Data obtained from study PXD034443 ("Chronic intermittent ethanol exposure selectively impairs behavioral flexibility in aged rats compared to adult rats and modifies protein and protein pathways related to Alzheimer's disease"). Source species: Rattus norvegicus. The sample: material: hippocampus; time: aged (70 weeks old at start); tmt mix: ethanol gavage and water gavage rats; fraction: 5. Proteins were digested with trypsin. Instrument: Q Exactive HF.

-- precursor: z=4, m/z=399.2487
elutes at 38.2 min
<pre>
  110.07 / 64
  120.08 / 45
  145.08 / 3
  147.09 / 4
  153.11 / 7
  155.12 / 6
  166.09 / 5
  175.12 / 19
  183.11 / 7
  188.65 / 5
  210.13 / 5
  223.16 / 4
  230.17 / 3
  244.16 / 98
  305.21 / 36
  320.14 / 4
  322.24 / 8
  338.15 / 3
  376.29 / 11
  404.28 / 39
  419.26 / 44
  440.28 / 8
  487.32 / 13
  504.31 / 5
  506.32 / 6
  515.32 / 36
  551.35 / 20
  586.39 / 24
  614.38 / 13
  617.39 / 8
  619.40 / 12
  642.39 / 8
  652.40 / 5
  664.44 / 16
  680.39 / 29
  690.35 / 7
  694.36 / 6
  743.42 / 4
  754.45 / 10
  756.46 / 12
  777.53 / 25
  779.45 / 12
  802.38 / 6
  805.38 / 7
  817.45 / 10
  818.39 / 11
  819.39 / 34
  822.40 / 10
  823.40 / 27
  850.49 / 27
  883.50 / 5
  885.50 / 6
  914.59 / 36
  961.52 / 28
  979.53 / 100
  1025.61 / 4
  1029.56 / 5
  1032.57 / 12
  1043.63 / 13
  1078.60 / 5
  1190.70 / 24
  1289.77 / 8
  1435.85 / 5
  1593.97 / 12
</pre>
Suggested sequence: (tmtpro)-VFEHIGK(tmtpro)R
Posterior probability: 0.99
Also possible: none
PTMs: a TMTpro tag on the N-terminus and a TMTpro tag on K7 | Chemical formula: C61[13C]14H122N16[15N]4O17 | Precursor mass error: +0.6 ppm | Matched intensity: 37% | Cleavages seen: 6 of 7 | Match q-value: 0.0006 | Stretches of unproven order: G6-K7
Peak labels: H immonium 110.07 | F immonium 120.08 | y1 175.12 | cleaved tag 305.21 | a1 376.29 | b1 404.28 | b2 551.35 | a3 652.40 | y3 664.44 | b3 680.39 | y4 777.53 | b4 817.45 | y5 914.59 | y6-18 1025.61 | y6 1043.63 | y7 1190.70 | precursor 1593.97